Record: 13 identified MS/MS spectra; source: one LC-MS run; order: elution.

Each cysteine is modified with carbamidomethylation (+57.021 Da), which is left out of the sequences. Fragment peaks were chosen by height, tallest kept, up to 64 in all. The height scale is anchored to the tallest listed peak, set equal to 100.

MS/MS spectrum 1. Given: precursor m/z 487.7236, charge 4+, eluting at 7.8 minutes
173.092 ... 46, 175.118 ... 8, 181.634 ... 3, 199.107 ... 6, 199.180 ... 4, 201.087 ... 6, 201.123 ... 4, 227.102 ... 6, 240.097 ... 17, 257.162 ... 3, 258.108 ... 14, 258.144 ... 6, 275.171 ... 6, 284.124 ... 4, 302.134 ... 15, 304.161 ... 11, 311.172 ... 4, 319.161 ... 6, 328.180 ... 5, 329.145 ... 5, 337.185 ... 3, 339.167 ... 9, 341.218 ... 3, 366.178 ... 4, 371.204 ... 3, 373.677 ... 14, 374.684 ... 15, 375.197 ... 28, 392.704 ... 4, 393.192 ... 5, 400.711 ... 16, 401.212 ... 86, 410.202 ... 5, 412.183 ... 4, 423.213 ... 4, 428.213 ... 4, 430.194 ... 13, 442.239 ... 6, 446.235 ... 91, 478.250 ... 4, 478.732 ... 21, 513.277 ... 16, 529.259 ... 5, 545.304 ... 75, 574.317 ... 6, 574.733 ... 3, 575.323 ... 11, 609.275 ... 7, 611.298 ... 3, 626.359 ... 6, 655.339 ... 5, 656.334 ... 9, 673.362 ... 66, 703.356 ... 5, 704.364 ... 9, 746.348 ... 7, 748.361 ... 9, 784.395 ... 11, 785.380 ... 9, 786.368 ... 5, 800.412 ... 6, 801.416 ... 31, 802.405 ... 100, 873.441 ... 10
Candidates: {"TPEQHPNDDNSSLAASHK": "90%"}
Interpreted peaks: 199.107 b2+, 371.204 y3+, 400.711 y8++, 442.239 y4+, 513.277 y5+, 574.733 b10++, 626.359 y6+

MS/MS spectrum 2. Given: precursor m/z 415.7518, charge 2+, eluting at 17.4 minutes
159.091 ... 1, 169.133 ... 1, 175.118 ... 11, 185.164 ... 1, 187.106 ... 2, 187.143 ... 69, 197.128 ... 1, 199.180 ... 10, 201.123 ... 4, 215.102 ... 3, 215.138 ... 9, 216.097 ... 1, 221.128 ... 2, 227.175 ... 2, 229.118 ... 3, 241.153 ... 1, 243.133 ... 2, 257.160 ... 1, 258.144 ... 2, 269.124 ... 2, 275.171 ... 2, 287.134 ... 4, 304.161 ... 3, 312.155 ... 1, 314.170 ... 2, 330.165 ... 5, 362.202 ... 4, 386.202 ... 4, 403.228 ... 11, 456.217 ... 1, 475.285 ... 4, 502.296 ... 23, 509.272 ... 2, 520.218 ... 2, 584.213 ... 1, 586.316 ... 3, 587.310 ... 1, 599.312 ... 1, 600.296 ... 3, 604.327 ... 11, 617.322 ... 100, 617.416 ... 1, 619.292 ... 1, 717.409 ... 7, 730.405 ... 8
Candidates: {"IIELSQK": "90%"}
Interpreted peaks: 199.180 a2+, 227.175 b2+, 257.160 y2-H2O+, 258.144 y2-NH3+, 275.171 y2+, 362.202 y3+, 475.285 y4+, 586.316 y5-H2O+, 604.327 y5+, 717.409 y6+

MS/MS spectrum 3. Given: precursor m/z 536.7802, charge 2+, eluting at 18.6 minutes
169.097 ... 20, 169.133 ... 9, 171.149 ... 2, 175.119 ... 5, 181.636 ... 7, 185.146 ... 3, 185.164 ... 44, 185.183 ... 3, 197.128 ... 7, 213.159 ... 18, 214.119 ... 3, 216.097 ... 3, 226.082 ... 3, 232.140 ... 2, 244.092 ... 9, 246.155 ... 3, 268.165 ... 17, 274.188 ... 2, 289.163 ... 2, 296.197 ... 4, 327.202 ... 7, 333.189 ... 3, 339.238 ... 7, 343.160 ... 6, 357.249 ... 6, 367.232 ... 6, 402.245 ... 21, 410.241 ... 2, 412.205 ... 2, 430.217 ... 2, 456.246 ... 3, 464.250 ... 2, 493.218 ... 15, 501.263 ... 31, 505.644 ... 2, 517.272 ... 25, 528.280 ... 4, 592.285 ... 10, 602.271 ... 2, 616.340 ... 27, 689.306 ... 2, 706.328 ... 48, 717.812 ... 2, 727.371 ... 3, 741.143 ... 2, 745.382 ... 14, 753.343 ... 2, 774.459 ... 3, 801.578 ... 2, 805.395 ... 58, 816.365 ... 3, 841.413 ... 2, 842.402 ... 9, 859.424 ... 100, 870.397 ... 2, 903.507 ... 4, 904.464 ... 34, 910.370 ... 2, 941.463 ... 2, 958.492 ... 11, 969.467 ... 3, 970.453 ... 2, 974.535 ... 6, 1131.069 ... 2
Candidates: {"APVVNVCTGR": "99%"}
Interpreted peaks: 169.097 b2+, 175.119 y1+, 232.140 y2+, 268.165 b3+, 296.197 int. PVV, 333.189 y3+, 339.238 a4+, 367.232 b4+, 410.241 int. PVVN, 464.250 b5-NH3+, 493.218 y4+, 501.263 y9++, 592.285 y5+, 689.306 y6-NH3+, 706.328 y6+, 805.395 y7+, 904.464 y8+

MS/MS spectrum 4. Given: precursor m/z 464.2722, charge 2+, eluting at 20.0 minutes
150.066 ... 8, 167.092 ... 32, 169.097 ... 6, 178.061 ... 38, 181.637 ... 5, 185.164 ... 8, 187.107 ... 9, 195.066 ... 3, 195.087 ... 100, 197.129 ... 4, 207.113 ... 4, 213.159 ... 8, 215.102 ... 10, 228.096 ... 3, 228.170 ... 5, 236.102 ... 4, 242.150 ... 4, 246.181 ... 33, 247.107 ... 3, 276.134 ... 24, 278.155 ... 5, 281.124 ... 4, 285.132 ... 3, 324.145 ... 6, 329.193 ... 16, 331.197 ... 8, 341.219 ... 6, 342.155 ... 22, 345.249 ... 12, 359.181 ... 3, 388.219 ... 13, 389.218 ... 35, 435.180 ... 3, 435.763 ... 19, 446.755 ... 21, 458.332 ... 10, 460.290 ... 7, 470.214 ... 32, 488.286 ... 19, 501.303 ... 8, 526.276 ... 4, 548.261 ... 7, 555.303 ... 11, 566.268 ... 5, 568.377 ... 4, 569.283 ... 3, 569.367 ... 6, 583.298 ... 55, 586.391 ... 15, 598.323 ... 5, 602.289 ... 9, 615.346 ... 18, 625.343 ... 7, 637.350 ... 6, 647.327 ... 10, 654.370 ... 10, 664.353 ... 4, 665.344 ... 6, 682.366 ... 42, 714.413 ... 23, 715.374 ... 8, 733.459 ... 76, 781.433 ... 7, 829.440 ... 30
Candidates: {"GHFQLVVK": "99%"}
Interpreted peaks: 167.092 a2+, 185.164 int. LV-CO, 195.087 b2+, 213.159 int. LV, 228.170 y2-H2O+, 242.150 int. QL, 246.181 y2+, 276.134 int. FQ, 285.132 int. HF, 324.145 b3-H2O+, 341.219 int. QLV, 342.155 b3+, 345.249 y3+, 389.218 int. FQL, 435.763 y7++, 458.332 y4+, 470.214 b4+, 488.286 int. FQLV, 526.276 int. HFQL, 555.303 a5+, 566.268 b5-NH3+, 569.367 y5-NH3+, 583.298 b5+, 586.391 y5+, 654.370 a6+, 664.353 b6-H2O+, 665.344 b6-NH3+, 682.366 b6+, 733.459 y6+, 781.433 b7+

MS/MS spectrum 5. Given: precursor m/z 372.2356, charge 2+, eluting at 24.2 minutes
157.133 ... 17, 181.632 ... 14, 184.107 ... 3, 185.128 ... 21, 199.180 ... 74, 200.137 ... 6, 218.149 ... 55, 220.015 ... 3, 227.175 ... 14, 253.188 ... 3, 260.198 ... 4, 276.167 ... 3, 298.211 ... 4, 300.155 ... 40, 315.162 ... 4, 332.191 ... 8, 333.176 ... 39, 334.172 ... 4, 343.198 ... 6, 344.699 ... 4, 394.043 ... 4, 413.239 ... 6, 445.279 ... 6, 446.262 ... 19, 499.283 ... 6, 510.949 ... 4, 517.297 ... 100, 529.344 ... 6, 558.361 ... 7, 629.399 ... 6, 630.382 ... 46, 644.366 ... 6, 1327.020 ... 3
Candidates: {"LLALDAK": "99%"}
Interpreted peaks: 157.133 int. LA-CO, 185.128 int. LA, 199.180 a2+, 200.137 y2-H2O+, 218.149 y2+, 227.175 b2+, 298.211 b3+, 300.155 int. ALD, 315.162 y3-H2O+, 333.176 y3+, 413.239 int. LALD, 446.262 y4+, 499.283 y5-H2O+, 517.297 y5+, 630.382 y6+

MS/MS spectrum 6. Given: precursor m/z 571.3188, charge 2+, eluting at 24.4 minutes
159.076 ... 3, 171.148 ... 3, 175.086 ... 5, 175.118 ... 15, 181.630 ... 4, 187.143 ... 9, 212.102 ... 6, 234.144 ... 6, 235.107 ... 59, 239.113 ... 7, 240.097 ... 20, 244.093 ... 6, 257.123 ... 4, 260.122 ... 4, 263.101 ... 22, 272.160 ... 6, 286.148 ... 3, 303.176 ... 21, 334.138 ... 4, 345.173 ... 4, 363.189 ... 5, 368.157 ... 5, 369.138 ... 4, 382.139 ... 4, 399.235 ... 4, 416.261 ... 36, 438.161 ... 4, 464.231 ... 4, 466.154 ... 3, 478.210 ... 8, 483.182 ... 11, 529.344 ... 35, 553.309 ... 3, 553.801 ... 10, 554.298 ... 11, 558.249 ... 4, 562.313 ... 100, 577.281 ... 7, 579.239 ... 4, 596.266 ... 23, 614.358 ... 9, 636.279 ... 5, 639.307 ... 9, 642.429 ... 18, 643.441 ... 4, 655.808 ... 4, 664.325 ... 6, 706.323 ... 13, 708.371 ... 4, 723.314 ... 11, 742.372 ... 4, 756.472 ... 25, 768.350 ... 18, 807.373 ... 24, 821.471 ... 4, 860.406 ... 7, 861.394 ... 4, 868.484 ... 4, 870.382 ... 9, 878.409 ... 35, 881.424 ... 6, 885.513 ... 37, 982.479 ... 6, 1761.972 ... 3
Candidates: {"QQENLLIQR": "99%"}
Interpreted peaks: 175.118 y1+, 239.113 b2-H2O+, 240.097 b2-NH3+, 244.093 int. EN, 257.123 b2+, 286.148 y2-NH3+, 303.176 y2+, 368.157 b3-H2O+, 369.138 b3-NH3+, 399.235 y3-NH3+, 416.261 y3+, 483.182 b4-NH3+, 529.344 y4+, 562.313 prec-H2O++, 596.266 b5-NH3+, 642.429 y5+, 708.371 b6-H2O+, 756.472 y6+, 868.484 y7-NH3+, 885.513 y7+

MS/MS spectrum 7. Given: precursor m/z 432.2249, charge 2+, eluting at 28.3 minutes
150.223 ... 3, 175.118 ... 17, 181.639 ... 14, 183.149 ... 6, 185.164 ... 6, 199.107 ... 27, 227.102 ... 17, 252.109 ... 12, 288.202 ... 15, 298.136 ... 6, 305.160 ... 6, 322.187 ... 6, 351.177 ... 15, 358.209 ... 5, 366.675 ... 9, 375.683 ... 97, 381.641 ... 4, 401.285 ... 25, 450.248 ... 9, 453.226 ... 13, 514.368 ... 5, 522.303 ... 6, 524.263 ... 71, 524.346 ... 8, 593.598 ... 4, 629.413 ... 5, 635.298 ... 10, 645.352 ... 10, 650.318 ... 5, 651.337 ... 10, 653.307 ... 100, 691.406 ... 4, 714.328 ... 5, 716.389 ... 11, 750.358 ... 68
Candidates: {"IPEAMFR": "99%"}
Interpreted peaks: 175.118 y1+, 183.149 a2+, 199.107 int. PE-CO, 227.102 int. PE, 298.136 int. PEA, 305.160 y2-NH3+, 322.187 y2+, 366.675 y6-H2O++, 375.683 y6++, 453.226 y3+, 524.263 y4+, 635.298 y5-H2O+, 653.307 y5+, 750.358 y6+

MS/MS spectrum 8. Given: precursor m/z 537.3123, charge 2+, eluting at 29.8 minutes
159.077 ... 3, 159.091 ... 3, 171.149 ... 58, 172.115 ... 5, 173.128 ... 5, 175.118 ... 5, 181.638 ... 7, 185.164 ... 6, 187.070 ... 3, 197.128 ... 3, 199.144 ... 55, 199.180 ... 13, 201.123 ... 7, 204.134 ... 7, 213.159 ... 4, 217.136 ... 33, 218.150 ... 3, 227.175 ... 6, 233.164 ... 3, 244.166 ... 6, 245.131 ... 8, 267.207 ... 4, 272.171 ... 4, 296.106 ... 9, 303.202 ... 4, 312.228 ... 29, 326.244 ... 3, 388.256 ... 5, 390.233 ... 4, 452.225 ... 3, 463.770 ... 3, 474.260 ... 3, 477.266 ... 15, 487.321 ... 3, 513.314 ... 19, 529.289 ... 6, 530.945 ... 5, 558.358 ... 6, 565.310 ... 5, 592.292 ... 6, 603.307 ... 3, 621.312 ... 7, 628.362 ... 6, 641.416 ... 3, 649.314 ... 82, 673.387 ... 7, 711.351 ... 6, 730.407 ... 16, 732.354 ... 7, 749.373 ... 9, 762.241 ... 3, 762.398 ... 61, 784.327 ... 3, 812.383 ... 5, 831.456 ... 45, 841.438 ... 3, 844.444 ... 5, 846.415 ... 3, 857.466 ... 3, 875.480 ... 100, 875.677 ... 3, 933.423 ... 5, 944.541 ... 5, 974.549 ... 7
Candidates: {"VVLLGDSSVGK": "99%"}
Interpreted peaks: 171.149 a2+, 185.164 int. VL-CO, 199.144 b2+, 199.180 int. LL-CO, 204.134 y2+, 213.159 int. VL, 227.175 int. LL, 303.202 y3+, 312.228 b3+, 326.244 int. VLL, 390.233 y4+, 477.266 y5+, 592.292 y6+, 649.314 y7+, 762.398 y8+, 857.466 y9-H2O+, 875.480 y9+, 974.549 y10+

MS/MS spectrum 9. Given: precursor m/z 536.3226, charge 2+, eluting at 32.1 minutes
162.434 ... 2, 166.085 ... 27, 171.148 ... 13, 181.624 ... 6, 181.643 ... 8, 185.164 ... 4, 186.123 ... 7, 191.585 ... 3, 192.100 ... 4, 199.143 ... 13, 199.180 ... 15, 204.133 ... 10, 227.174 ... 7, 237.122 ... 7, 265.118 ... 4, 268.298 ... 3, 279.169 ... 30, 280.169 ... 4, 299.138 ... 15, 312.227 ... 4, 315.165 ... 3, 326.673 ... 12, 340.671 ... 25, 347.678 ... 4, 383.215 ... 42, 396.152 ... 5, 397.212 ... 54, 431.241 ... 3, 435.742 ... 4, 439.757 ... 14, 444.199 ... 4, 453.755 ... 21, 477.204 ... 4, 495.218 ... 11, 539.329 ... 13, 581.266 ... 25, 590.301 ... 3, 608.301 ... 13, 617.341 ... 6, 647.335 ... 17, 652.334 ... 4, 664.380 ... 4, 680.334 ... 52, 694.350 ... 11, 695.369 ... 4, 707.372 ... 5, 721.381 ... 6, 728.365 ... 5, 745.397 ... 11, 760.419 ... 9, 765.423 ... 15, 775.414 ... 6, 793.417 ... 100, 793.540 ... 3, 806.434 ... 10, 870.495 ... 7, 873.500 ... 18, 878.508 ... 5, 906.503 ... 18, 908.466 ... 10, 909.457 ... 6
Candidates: {"VVLLGESAVGK": "90%"}
Interpreted peaks: 171.148 a2+, 186.123 y2-H2O+, 199.143 b2+, 204.133 y2+, 312.227 b3+, 315.165 y7-H2O++, 647.335 y7+, 760.419 y8+, 873.500 y9+

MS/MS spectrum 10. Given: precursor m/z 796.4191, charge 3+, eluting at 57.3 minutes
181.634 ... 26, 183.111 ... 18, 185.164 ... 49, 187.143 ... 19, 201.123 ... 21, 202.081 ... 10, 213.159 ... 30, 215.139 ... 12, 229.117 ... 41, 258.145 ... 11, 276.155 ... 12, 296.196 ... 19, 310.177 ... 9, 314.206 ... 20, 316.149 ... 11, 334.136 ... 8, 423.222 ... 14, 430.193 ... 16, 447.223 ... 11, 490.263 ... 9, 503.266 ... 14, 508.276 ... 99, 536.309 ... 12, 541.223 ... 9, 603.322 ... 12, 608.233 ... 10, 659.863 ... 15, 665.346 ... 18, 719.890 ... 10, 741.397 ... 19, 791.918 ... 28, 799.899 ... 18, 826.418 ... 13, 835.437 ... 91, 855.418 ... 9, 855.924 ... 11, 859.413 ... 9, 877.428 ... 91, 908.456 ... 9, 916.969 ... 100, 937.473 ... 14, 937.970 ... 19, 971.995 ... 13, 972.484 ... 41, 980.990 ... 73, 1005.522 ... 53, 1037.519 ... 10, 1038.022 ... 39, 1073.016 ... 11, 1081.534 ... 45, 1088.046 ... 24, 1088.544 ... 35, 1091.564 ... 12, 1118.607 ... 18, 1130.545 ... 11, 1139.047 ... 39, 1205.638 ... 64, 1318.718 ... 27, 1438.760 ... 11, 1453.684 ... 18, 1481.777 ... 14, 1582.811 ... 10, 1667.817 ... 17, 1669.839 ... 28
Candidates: {"VLTLSFQCPLHNQDLIPTYK": "90%"}
Interpreted peaks: 185.164 a2+, 213.159 b2+, 296.196 b3-H2O+, 310.177 y2+, 314.206 b3+, 490.263 y4-H2O+, 508.276 y4+, 719.890 y12++, 799.899 y13++, 855.418 y14-NH3++, 855.924 y14-NH3++ M+1, 937.473 y15++, 937.970 y15++ M+1, 972.484 y16-NH3++, 980.990 y16++, 1037.519 y17++, 1088.046 y18++, 1088.544 y18++ M+1, 1091.564 y9+, 1438.760 y12+
Probable co-eluting peptide: LDSNQYSTYLSIKPDELFEK (3+, m/z 797.40): 229.117 b2+, 276.155 y2+, 316.149 b3+, 423.222 y3+, 430.193 b4+, 536.309 y4+, 665.346 y5+, 877.428 y7+, 1005.522 y8+, 1118.607 y9+, 1205.638 y10+, 1318.718 y11+, 1481.777 y12+

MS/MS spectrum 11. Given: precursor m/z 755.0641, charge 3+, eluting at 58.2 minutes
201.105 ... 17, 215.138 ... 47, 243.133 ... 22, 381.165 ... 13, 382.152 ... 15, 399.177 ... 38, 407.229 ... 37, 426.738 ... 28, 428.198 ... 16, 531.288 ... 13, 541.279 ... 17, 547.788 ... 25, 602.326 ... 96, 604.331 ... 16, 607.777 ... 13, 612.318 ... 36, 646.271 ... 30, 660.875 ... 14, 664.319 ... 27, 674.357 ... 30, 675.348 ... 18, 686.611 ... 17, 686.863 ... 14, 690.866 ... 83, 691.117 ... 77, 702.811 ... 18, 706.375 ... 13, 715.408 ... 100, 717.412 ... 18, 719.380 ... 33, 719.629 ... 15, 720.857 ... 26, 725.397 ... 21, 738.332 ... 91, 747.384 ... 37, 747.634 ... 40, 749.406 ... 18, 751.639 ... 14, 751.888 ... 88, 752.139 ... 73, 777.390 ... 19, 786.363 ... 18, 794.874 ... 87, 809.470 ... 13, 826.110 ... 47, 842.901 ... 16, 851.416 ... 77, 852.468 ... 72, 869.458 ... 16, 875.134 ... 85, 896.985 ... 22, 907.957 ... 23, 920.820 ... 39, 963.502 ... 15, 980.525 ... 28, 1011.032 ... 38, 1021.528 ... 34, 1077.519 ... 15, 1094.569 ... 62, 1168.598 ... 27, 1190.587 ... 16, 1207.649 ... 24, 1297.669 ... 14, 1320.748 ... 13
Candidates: {"LEPMAQLAIQFGNDSIKPYK": "90%"}
Interpreted peaks: 215.138 a2+, 243.133 b2+, 407.229 y3+, 674.357 y18+++, 852.468 y15-H2O++, 896.985 y16++, 1011.032 y18++, 1021.528 y9+, 1168.598 y10+

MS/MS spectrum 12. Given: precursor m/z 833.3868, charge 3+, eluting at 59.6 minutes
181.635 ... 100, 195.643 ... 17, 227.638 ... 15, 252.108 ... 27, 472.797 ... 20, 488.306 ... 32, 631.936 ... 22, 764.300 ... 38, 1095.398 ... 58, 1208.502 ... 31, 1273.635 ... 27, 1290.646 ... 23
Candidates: {"NHYSDFTDDLCNNSTLLDIIK": "90%"}
Interpreted peaks: 252.108 b2+, 488.306 y4+, 764.300 b6+, 1095.398 b9+, 1273.635 y11-NH3+

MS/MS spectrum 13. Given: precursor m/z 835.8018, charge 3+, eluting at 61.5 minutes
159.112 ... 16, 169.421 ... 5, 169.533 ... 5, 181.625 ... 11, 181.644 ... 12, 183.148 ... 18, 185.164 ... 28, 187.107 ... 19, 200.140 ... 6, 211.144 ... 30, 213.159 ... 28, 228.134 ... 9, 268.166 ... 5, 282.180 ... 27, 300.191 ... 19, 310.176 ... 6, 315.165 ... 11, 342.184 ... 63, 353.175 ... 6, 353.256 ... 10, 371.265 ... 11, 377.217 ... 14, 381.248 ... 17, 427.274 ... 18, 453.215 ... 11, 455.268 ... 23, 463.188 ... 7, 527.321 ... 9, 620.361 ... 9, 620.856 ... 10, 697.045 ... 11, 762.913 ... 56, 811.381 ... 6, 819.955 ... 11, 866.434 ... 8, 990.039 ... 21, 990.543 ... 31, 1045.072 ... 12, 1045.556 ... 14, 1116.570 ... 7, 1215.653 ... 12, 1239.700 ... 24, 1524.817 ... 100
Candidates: {"LVSVQPIMIPGMPLEHLQLVYK": "90%"}
Interpreted peaks: 159.112 int. VS-CO, 183.148 int. PI-CO, 185.164 a2+, 187.107 int. VS, 200.140 int. VQ-CO, 211.144 int. PI, 213.159 b2+, 228.134 int. VQ, 268.166 int. IPG, 282.180 b3-H2O+, 300.191 b3+, 310.176 y2+, 315.165 int. SVQ, 342.184 int. PIM, 381.248 b4-H2O+, 455.268 int. PIMI, 527.321 b5+, 620.361 y10++, 762.913 y13++, 990.039 y17++, 990.543 y17++ M+1, 1045.072 y18-H2O++, 1045.556 y18-NH3++, 1239.700 y10+, 1524.817 y13+

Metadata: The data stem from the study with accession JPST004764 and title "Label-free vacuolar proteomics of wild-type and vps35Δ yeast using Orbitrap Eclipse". Sample: Saccharomyces cerevisiae. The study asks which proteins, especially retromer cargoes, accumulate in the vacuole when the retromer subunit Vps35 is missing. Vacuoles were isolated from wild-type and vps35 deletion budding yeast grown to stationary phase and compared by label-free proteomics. Recorded for this sample: strain: BY4741; material: isolated vacuoles; genotype: vps35 deletion; time: stationary phase. Proteolysis was carried out with trypsin. How were the spectra acquired? On Orbitrap Eclipse, using HCD.